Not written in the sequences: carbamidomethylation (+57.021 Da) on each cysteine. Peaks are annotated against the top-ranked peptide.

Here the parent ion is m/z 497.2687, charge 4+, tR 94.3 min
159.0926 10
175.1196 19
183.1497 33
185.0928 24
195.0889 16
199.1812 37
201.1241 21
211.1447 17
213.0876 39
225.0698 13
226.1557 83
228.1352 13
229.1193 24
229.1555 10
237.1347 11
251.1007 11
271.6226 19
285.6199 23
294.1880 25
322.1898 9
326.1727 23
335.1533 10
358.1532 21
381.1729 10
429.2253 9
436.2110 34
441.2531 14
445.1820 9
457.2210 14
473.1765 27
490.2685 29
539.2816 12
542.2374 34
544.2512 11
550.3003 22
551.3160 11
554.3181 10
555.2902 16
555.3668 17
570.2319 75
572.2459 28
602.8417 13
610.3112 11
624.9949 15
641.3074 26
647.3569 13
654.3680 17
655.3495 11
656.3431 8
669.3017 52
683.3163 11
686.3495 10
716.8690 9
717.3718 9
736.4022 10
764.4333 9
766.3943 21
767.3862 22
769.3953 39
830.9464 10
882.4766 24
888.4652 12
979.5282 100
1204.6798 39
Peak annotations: y2 +FK 294.1880; y3 +F 441.2531; y4 +N 555.2902; y5 +V 654.3680; y6 +D 769.3953; y7 +L 882.4766; y8 +P 979.5282; y8 2+ 490.2685; y9 2+ +K 554.3181; y10 +P 1204.6798; y10 2+ 602.8417; y14 2+ 830.9464; y15 2+ +D 888.4652; y16 3+ +P 624.9949; b2 +LP 211.1447; b3 +D 326.1727; b6 +YGH 683.3163; a2 183.1497; int YGH 358.1532; int YGHV 457.2210; int DYGH 473.1765; int PLDVN 539.2816; int PDYGH 570.2319; int PDYGHV 669.3017; int PLDVNF 686.3495
What it could be:
- LPDYGHVPKPLDVNFFK (very high)
Modified residues: none
Calculated mass: 1985.0411 Da
Share of listed intensity explained: 48%
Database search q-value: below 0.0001
Precursor neutral mass: 1985.046 Da

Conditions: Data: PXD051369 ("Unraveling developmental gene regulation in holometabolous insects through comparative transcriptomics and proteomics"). Taxonomy: Bombyx mori. Sample details: material: whole animal; time: pupa, day 3 post-pupation; stage: pupa. Proteolysis was carried out with trypsin. Instrument: Orbitrap Exploris 480; fragmentation: HCD.